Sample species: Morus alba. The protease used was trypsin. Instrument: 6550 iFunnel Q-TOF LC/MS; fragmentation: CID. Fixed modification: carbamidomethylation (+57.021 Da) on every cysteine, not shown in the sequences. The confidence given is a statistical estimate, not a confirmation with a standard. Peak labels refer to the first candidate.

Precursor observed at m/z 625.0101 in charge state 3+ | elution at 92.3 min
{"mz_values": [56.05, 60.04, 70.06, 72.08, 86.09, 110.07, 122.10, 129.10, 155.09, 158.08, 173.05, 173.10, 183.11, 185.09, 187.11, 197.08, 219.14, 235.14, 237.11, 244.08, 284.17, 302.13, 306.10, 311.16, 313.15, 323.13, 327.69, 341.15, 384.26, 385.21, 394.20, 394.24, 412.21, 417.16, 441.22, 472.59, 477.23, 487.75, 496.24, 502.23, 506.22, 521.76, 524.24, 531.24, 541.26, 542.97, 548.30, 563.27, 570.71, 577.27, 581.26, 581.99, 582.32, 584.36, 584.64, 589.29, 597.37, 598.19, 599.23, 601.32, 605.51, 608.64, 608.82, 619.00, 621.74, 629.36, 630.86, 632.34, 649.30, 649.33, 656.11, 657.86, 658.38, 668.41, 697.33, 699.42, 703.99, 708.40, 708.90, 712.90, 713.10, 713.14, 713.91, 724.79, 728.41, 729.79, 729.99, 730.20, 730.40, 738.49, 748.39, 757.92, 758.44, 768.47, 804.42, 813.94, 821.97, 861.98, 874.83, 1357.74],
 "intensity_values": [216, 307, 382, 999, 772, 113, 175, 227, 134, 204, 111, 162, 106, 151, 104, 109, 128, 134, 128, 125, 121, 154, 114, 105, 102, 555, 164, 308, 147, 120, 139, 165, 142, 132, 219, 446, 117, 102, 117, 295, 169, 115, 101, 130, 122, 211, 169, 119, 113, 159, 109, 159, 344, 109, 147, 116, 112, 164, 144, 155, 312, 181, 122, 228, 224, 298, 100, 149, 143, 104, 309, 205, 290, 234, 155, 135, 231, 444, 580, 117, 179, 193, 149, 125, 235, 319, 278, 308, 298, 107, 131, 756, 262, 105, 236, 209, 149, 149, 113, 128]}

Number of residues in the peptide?
17 residues.

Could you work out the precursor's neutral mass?
With 1.00728 as the proton mass, (m/z − 1.00728) × 3 = 1872.008 Da.

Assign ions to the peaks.
- 284.17: y2 +HK
- 597.37: y5 +VLT
- 668.41: y6 +A
- 629.36: y11++
- 657.86: y12++ +G
- 708.40: y13++ +T
- 757.92: y14++ +V
- 821.97: y15++ +Q
- 581.99: y16+++ +T
- 341.15: b3-H2O
- 541.26: b5-H2O
- 619.00: precursor-H2O+++
- 72.08: immonium V
- 86.09: immonium L/I
- 110.07: immonium H

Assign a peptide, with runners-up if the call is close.
ETQVTGVYDLVAVLTHK
Reliability: 0.99
Lower-ranked matches: none